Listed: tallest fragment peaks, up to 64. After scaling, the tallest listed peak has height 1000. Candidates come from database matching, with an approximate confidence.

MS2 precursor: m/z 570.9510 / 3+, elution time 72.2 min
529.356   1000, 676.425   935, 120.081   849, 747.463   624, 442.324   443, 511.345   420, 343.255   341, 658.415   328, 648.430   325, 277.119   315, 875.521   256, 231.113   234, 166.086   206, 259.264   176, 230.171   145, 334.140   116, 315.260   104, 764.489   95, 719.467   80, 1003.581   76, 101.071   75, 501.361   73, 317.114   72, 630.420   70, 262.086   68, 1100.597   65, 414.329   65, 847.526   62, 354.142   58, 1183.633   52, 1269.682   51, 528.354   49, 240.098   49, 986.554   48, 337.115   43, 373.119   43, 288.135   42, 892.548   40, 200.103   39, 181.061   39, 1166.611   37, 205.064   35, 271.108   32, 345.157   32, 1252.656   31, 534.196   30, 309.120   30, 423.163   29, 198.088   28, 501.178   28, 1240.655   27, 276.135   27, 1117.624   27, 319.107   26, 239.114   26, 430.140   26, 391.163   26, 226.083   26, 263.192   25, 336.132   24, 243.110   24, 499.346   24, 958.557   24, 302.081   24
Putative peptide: [TMT6plex]-LVSFAEQQ[Ammonia-loss]MGGGQF
Conf.: unlikely, 30%
Close rivals: [TMT6plex]-LVSFAEQQMGGGQ[Ammonia-loss]F (unlikely, 25%); [TMT6plex]-LVSFAEQ[Ammonia-loss]QMGGGQF (unlikely, 10%)
The peaks do not settle the modification site.
Observed mass: 1709.831 Da
Matched peaks, taking the likeliest candidate:
529.356: b3
676.425: b4
120.081: immonium F
747.463: b5
442.324: b2
511.345: b3-H2O
343.255: b1
658.415: b4-H2O
648.430: a4
277.119: y2-NH3
166.086: y1
230.171: intact tag
334.140: y3-NH3
315.260: a1
719.467: a5
101.071: immonium Q
501.361: a3
414.329: a2
240.098: internal-QQ[Ammonia-loss]
986.554: b7-H2O
276.135: y2-H2O
391.163: y4-NH3
243.110: internal-GGQ

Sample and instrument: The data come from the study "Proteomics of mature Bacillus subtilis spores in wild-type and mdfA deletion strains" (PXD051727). In terms of species, the sample is from Bacillus subtilis PY79. Recorded for this sample: strain: PY79; material: mature spores; extract: high pH reversed-phase peptide fraction; fraction: 6. The protease here was trypsin. Recorded on Orbitrap Fusion.